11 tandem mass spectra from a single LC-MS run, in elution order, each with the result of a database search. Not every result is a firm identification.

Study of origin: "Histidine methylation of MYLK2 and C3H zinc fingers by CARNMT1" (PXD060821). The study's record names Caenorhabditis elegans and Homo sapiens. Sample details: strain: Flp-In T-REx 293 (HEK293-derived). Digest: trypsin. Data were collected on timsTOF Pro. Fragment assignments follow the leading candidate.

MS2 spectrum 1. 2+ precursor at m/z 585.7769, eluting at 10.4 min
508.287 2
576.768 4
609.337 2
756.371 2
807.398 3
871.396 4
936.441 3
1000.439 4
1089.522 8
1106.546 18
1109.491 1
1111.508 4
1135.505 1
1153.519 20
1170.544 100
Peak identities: 508.287 y4+, 609.337 y5+, 756.371 y6+, 871.396 y7+, 1000.439 y8+, 807.398 y7-CH4SO+, 936.441 y8-CH4SO+, 576.768 precursor-H2O++, 1170.544 precursor+
Candidate: [Acetyl]-KEDM[Oxidation]TYAVR
Match confidence: toss-up, 40%
Also possible: none

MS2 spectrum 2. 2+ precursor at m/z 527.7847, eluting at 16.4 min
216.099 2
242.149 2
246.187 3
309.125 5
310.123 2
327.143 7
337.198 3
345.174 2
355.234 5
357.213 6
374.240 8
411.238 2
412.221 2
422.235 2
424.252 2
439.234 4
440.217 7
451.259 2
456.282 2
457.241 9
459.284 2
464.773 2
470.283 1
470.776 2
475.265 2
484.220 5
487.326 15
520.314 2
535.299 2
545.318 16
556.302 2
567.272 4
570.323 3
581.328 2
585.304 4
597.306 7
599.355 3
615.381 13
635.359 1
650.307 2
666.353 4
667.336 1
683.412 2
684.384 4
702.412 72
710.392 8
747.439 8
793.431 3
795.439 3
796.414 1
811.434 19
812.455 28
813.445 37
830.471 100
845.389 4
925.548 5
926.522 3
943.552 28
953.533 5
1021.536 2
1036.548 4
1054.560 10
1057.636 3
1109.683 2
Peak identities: 484.220 y3+, 597.306 y4+, 710.392 y5+, 811.434 y6+, 345.174 b3+, 747.439 y6-CH4SO+, 793.431 y6-H2O+, 1054.560 precursor+
Candidate: DKTIIM[Oxidation]W[Trp->Kynurenin]K
Match confidence: long shot, 35%
Also possible: none

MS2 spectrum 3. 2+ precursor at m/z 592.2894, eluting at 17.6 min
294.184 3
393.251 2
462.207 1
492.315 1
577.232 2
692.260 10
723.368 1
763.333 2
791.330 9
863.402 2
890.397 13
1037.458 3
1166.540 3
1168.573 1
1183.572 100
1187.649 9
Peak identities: 294.184 y2+, 393.251 y3+, 492.315 y4+, 462.207 b3+, 577.232 b4+, 692.260 b5+, 791.330 b6+, 890.397 b7+, 1037.458 b8+, 763.333 a6+, 1183.572 precursor+
Candidate: RW[Trp->Kynurenin]DDDVVFK
Match confidence: very likely, 85%
Also possible: none
Mods: oxidation to kynurenine on W2
Matched intensity: 90%
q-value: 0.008
Order not shown by the fragments: R1-D3

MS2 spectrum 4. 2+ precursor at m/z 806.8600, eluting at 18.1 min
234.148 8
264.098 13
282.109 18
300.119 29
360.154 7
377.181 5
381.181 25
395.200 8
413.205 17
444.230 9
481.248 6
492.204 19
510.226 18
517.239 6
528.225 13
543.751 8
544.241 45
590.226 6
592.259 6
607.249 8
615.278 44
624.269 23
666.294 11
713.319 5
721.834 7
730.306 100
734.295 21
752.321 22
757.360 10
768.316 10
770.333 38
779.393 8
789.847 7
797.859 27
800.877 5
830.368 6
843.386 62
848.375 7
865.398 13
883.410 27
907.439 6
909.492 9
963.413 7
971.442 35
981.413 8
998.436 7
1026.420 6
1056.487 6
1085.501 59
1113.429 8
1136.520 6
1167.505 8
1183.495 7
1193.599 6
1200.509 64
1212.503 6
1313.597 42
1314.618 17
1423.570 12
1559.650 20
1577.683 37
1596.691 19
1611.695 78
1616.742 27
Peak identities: 234.148 y2+, 381.181 y3+, 544.241 y4+, 615.278 y5+, 730.306 y6+, 843.386 y7+, 971.442 y8+, 1085.501 y9+, 1200.509 y10+, 1313.597 y11+, 300.119 b2+, 413.205 b3+, 528.225 b4+, 770.333 b6+, 883.410 b7+, 998.436 b8+, 779.393 y7-CH4SO+, 1136.520 y10-CH4SO+, 1183.495 y10-NH3+, 592.259 y10-NH3++, 282.109 b2-H2O+, 395.200 b3-H2O+, 510.226 b4-H2O+, 624.269 b5-H2O+, 752.321 b6-H2O+, 865.398 b7-H2O+, 981.413 b8-NH3+, 797.859 precursor-H2O++
Candidate: [Acetyl]-EQLDNQLDAYM[Oxidation]SK
Match confidence: likely, 80%
Also possible: none

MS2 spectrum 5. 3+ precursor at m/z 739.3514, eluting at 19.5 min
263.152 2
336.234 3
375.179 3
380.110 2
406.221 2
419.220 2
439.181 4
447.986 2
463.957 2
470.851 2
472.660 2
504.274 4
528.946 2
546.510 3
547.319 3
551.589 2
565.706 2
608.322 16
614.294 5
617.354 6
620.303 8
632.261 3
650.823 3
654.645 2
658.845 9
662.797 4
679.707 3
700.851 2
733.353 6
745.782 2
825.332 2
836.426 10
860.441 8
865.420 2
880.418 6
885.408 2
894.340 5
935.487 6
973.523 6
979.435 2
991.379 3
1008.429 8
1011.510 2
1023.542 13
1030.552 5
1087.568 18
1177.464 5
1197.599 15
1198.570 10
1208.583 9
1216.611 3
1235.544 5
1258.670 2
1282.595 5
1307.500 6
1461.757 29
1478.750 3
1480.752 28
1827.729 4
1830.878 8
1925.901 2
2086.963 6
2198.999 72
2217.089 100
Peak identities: 547.319 y5+, 836.426 y7+, 935.487 y8+, 1208.583 y10+, 880.418 y15++, 1830.878 y16+, 1008.429 b9+, 439.181 b8-H2O++, 1177.464 b10-NH3+, 632.261 b11-H2O++, 733.353 precursor-H2O+++
Candidate: QEQAHDDAIWSVAW[Dioxidation]GTNKK
Match confidence: long shot, 35%
Also possible: none

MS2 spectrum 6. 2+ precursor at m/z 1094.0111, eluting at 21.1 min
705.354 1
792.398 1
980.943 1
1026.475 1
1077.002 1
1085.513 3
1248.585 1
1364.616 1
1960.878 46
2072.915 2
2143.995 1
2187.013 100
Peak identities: 705.354 y6+, 792.398 y7+, 1026.475 y9+, 1960.878 y19+, 980.943 y19++, 1248.585 b13+, 1085.513 precursor-NH3++, 2187.013 precursor+
Candidate: [Delta:H(2)C(2)]-LSPPSSSAASSYSFSDLNSTR
Match confidence: toss-up, 40%
Also possible: none

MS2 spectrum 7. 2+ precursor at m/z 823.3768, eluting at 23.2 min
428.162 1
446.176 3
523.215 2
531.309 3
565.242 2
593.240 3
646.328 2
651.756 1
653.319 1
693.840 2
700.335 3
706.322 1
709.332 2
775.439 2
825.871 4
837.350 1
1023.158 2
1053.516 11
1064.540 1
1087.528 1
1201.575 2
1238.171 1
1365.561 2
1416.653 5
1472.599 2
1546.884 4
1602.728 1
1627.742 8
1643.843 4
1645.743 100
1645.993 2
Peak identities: 531.309 y4+, 646.328 y5+, 1053.516 y8+, 446.176 b4+, 593.240 b5+, 837.350 b7+, 428.162 b4-H2O+, 565.242 a5+, 1645.743 precursor+
Candidate: [Delta:H(2)C(2)]-SM[Oxidation]QGFPFYDKPMR
Match confidence: long shot, 35%
Also possible: none

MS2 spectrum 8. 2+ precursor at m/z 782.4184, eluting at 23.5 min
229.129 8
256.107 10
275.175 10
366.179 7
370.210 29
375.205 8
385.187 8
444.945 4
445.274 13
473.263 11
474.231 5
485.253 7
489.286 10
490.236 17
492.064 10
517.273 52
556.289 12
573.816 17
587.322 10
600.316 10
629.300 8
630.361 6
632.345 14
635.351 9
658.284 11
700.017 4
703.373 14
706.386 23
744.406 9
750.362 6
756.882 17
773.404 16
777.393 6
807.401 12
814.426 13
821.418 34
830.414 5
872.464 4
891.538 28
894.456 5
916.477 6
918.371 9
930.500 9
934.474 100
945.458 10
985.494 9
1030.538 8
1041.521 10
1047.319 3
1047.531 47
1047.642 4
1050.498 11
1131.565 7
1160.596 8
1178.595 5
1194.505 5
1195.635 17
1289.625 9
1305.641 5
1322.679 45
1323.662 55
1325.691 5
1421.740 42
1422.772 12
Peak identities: 275.175 y2+, 445.274 y4+, 635.351 y5+, 706.386 y6+, 934.474 y8+, 1322.679 y11+, 1421.740 y12+, 370.210 b4+, 517.273 b5+, 630.361 b6+, 744.406 b7+, 1030.538 y9-NH3+, 1305.641 y11-NH3+, 773.404 precursor-H2O++, 375.205 internal VQF
Candidate: AAVQFLNNAW[Trp->Kynurenin]GIQK
Match confidence: very likely, 90%
Also possible: none
Mods: oxidation to kynurenine on W10
Matched intensity: 40%
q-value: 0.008
Order not shown by the fragments: G11-I12, Q13-K14

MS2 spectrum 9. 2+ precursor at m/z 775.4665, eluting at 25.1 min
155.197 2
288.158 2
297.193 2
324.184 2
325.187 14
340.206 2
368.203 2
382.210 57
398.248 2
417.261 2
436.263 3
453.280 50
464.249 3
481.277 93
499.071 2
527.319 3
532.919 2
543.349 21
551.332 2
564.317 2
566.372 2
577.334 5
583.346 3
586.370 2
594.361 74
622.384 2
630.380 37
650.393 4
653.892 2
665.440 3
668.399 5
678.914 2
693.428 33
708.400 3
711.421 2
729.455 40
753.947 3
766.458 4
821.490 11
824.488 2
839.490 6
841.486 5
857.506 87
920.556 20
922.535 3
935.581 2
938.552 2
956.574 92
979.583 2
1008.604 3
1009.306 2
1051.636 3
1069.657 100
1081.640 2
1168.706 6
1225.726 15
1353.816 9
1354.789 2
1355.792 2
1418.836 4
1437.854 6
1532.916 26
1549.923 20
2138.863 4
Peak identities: 543.349 y5+, 630.380 y6+, 729.455 y7+, 857.506 y8+, 956.574 y9+, 1069.657 y10+, 1353.816 y13+, 325.187 b3+, 382.210 b4+, 481.277 b5+, 594.361 b6+, 693.428 b7+, 821.490 b8+, 920.556 b9+, 839.490 y8-H2O+, 938.552 y9-H2O+, 1051.636 y10-H2O+, 668.399 y13-H2O++, 464.249 b5-NH3+, 577.334 b6-NH3+, 297.193 a3+, 453.280 a5+, 766.458 precursor-H2O++, 1549.923 precursor+
Candidate: [Delta:H(2)C(2)]-LGQGVLVQVSPSLVK
Match confidence: very likely, 85%
Also possible: none
Mods: an acetaldehyde adduct on the N-terminus
Matched intensity: 85%
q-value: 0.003
Order not shown by the fragments: L1-G2, P11-K15

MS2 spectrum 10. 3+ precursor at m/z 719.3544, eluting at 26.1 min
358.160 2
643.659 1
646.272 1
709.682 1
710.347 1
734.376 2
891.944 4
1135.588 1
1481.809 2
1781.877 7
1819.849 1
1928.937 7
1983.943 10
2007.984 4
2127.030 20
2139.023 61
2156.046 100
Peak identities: no ion series assigned
Candidate: no peptide assigned

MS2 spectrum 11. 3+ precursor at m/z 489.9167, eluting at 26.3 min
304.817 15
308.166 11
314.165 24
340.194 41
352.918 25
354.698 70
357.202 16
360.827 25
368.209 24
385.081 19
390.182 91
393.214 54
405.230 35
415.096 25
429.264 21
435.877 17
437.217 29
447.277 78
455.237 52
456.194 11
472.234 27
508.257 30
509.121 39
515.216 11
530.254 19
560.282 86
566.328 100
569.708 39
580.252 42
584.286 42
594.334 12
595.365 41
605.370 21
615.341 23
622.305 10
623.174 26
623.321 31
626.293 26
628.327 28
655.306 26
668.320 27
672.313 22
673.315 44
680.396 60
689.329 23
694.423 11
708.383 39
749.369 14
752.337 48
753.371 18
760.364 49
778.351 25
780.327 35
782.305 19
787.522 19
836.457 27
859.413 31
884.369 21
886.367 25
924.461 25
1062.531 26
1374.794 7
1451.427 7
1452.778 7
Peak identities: 390.182 y3+, 560.282 y5+, 689.329 y6+, 760.364 y7+, 447.277 b4+, 594.334 b5+, 708.383 b6+, 354.698 b6++, 429.264 b4-H2O+, 437.217 internal EGIH
Candidate: [Delta:H(2)C(2)]-LLHGFNAEGIHFS
Match confidence: likely, 80%
Also possible: none